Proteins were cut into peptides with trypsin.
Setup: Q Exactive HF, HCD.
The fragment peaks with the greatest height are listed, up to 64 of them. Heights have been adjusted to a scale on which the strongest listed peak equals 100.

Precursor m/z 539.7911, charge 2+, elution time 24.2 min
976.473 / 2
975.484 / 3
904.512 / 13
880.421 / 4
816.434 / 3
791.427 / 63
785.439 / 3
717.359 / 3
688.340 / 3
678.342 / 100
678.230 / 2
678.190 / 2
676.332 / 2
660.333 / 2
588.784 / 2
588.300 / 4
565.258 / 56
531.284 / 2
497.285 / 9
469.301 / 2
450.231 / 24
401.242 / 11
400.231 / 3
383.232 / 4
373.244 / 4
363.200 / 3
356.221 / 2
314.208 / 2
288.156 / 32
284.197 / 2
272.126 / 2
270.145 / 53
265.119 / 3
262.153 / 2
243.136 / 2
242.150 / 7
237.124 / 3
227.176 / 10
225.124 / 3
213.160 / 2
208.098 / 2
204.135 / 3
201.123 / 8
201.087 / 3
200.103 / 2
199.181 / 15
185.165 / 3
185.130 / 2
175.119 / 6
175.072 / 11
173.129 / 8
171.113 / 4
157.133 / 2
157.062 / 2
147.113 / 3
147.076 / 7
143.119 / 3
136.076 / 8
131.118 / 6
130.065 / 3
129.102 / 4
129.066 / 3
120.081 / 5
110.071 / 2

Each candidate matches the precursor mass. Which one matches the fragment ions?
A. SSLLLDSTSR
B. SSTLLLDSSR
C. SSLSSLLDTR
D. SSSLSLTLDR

Best fit: A
b and y ions with a match: 11 for A, 4 for B, 5 for C and 3 for D.

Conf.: 0.99
Annotation:
m/z 147.076: a2
m/z 157.062: b2-H2O
m/z 173.129: int(SL-CO)
m/z 175.072: b2
m/z 175.119: y1
m/z 199.181: int(LL-CO)
m/z 201.123: int(SL)
m/z 227.176: int(LL)
m/z 262.153: y2
m/z 270.145: b3-H2O
m/z 288.156: b3
m/z 314.208: int(SLL)
m/z 363.200: y3
m/z 373.244: a4
m/z 383.232: b4-H2O
m/z 401.242: b4
m/z 450.231: y4
m/z 531.284: precursor-NH3 2+
m/z 565.258: y5
m/z 660.333: y6-H2O
m/z 678.342: y6
m/z 791.427: y7
m/z 904.512: y8